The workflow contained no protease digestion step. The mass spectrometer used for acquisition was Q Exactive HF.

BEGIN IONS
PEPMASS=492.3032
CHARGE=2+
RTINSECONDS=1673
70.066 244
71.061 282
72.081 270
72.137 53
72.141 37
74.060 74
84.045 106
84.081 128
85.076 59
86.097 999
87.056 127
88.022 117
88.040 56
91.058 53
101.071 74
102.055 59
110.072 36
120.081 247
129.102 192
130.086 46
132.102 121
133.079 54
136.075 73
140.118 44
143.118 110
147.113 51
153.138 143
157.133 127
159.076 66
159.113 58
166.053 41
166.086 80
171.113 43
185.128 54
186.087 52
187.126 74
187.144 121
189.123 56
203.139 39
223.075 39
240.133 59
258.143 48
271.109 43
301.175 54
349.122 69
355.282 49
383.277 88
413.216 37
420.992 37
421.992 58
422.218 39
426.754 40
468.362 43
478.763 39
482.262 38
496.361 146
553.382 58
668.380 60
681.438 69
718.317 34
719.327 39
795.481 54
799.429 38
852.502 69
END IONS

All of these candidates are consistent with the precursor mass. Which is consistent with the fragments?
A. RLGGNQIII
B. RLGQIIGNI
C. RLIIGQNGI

Answer: C (RLIIGQNGI).

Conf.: 98%
Matched peaks: 132.102 is y1; 189.123 is y2; 383.277 is b3; 496.361 is b4; 553.382 is b5; 681.438 is b6; 795.481 is b7; 852.502 is b8; 426.754 is b8++; 171.113 is y2-H2O; 413.216 is y4-H2O; 355.282 is a3; 468.362 is a4; 84.045 is immonium Q-NH3; 86.097 is immonium L/I; 87.056 is immonium N; 101.071 is immonium Q